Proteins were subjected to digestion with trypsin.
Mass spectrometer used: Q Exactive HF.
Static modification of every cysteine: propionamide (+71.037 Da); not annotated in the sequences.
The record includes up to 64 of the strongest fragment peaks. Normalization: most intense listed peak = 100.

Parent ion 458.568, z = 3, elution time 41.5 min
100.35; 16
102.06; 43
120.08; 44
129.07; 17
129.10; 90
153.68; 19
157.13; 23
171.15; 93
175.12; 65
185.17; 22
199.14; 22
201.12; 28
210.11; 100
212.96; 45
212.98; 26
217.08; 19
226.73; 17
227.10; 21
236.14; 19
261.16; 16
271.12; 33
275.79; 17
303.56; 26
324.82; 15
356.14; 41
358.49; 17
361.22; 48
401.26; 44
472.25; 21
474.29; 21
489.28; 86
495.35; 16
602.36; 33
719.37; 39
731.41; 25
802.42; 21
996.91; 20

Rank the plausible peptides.
1. ESLSPEEIQSVR - 0.99

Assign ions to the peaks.
a1 102.06, y1 175.12, b2 217.08, y4-H2O++ 236.14, PEE internal 356.14, y3 361.22, y4-NH3 472.25, y4 489.28, y5 602.36, y6 731.41